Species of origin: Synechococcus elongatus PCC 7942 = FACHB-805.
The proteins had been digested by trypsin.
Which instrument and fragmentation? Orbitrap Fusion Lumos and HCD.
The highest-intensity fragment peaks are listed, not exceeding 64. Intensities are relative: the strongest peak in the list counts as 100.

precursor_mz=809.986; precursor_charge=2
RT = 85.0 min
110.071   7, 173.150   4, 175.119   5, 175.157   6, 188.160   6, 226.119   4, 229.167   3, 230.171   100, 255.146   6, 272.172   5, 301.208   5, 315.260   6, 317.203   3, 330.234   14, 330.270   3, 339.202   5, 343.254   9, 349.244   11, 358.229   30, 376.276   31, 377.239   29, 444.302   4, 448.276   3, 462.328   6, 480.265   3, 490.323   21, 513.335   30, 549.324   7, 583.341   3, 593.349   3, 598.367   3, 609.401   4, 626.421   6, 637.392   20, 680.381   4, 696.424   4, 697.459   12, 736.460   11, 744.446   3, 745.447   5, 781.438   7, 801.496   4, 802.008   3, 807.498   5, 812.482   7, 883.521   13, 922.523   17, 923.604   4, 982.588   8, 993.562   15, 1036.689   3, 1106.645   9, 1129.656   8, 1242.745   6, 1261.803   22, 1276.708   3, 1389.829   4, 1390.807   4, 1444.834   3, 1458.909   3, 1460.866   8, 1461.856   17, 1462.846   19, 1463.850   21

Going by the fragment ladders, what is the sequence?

The precursor ion at m/z 809.986 carries charge 2+, so its neutral mass is 1617.957 Da.

y ladder (C-terminus first), start = water + proton (19.018):
y1 376.276: +357.258 = K(+229.16)
y2 513.335: +137.059 = H
y3 626.421: +113.086 = L/I
y4 697.459: +71.038 = A
y5 812.482: +115.023 = D
y6 883.521: +71.039 = A
y7 982.588: +99.067 = V
y8 1129.656: +147.068 = F
y9 1242.745: +113.089 = L/I
Final y -> MH+: 376.22 = F with the terminal +229.16

Starting from a proton (1.007), the b series reads from the N-terminus:
b1 377.239: +376.232 = F with the terminal +229.16
b2 490.323: +113.084 = L/I
b3 637.392: +147.069 = F
b4 736.460: +99.068 = V
b5 807.498: +71.038 = A
b6 922.523: +115.025 = D
b7 993.562: +71.039 = A
b8 1106.645: +113.083 = L/I
Last b ion to MH+ minus water: 494.31 = tentatively H + K(+229.16), order unknown

The matched sequence, [+229.1629]-FLFVADAIHK[+229.1629], has a theoretical mass of 1617.965 Da. The mass differences alone cannot distinguish L from I.

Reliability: very strong, 99%
Annotated peaks:
110.071,imm. H
230.171,whole tag
349.244,a(1)
376.276,y(1)
377.239,b(1)
462.328,a(2)
490.323,b(2)
513.335,y(2)
609.401,a(3)
626.421,y(3)
637.392,b(3)
697.459,y(4)
736.460,b(4)
807.498,b(5)
812.482,y(5)
883.521,y(6)
922.523,b(6)
982.588,y(7)
993.562,b(7)
1106.645,b(8)
1129.656,y(8)
1242.745,y(9)